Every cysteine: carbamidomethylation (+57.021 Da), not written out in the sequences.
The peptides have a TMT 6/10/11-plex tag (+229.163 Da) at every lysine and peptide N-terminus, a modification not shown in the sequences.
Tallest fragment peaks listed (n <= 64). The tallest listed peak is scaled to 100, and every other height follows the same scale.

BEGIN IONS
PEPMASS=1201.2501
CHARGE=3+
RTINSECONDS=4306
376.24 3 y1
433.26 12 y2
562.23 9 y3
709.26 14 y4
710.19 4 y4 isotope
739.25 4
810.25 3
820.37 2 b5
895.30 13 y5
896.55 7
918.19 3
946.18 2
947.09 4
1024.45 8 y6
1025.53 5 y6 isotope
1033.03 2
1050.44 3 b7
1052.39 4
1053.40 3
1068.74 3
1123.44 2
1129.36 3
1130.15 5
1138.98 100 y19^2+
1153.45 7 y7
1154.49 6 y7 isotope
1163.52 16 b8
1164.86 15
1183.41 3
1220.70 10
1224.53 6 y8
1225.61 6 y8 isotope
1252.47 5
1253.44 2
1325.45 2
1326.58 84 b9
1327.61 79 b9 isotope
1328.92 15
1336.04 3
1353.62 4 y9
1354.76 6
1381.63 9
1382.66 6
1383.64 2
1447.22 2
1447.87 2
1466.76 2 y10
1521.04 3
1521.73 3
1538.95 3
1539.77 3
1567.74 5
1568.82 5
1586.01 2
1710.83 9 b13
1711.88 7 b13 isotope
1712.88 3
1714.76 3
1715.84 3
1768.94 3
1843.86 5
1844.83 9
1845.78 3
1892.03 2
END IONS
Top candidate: SDLFQDDLYPDTAGPEAALEAEEWFEGK (99%)
PTMs: only the fixed ones
Formula: C157[13C]8H239N33[15N]2O55
Mass error: +2.6 ppm
Explained intensity: 69%
Protein: Coronin-1C (CORO1C, Q9ULV4)
Precursor neutral mass: 3600.728 Da
Order taken from the database: S1-Q5, P10-A13, G14-A18

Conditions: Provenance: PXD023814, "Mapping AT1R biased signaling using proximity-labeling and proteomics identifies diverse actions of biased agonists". The sample was prepared from Homo sapiens. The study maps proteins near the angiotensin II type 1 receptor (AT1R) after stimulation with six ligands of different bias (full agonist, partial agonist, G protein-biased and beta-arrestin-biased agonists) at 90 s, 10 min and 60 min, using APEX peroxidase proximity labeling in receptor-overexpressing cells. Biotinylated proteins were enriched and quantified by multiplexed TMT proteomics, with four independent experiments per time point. Experimental condition: material: cells (streptavidin-enriched proximity-labeled proteins); genotype: doxycycline-inducible AT1R-APEX overexpression; extract: biotin-streptavidin enrichment; method: TMT multiplexed labeling, Orbitrap. The proteins had been digested by trypsin. Fragmentation was done with CID. Fragment masses are of low resolution, good to about 0.5 m/z.